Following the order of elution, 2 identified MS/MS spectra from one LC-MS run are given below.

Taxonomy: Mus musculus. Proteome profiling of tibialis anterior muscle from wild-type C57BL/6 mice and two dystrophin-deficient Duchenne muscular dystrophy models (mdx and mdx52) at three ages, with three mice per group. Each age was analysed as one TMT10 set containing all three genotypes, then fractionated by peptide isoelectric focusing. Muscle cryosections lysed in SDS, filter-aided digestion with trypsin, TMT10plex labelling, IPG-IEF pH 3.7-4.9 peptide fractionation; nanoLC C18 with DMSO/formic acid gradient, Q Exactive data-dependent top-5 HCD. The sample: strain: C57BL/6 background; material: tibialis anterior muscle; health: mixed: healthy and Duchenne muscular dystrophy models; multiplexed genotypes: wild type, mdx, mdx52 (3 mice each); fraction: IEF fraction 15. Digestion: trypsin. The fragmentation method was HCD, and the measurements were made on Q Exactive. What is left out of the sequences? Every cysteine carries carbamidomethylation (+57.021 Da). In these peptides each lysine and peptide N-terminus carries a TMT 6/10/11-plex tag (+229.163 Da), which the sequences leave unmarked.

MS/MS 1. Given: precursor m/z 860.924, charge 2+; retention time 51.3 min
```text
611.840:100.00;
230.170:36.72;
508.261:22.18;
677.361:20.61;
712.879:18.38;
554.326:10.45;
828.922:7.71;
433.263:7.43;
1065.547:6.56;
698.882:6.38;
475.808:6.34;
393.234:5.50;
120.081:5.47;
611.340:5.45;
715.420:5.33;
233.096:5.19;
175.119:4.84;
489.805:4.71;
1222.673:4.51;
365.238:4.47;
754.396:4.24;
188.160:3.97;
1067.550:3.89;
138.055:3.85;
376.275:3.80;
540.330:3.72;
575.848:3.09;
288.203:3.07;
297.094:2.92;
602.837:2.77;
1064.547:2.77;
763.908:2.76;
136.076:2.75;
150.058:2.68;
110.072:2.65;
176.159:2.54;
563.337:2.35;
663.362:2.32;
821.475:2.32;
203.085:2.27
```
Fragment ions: 150.058 [y1 +M] | 297.094 [y2 +M[Oxidation]] | 393.234 [b1 +Y] | 508.261 [b2 +D] | 554.326 [b5²⁺ +KIE] | 1222.673 [b6 +D] | 611.840 [b6²⁺] | 677.361 [b7²⁺ +M] | 712.879 [b8²⁺ +A] | 233.096 [y2-CH4SO] | 602.837 [b6-H2O²⁺] | 365.238 [a1] | 828.922 [p-CH4SO²⁺] | 203.085 [int. MA] | 715.420 [int. DKIE] | 136.076 [immonium Y] | 230.170 [intact tag]
Peptide matches: {"YDKIEDMAM[Oxidation]M": "98%"}
PTMs: oxidation on M9 | Formula: C68[13C]8H123N13[15N]2O23S3 | Theoretical neutral mass: 1719.8287 Da

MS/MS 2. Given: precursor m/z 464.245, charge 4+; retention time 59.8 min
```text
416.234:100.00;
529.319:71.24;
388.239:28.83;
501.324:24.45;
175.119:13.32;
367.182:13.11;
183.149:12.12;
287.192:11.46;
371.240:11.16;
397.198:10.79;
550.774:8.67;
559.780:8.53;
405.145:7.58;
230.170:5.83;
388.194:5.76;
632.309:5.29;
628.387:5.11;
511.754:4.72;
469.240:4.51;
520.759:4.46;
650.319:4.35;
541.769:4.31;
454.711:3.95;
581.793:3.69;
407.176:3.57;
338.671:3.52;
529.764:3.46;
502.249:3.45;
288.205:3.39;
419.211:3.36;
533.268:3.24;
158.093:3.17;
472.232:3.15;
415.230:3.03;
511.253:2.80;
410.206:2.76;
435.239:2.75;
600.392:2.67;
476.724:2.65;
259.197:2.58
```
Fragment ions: 175.119 [y1 +R] | 288.205 [y2 +L] | 435.239 [y3 +M[Oxidation]] | 287.192 [b1 +G] | 416.234 [b2 +E] | 529.319 [b3 +L] | 628.387 [b4 +V] | 158.093 [y1-NH3] | 371.240 [y3-CH4SO] | 259.197 [a1] | 388.239 [a2] | 501.324 [a3] | 600.392 [a4] | 230.170 [intact tag]
Peptide matches: {"GELVPLDTVLDM[Oxidation]LR + a calcium ion in place of two protons (+37.947 Da) (site open)": "90%"}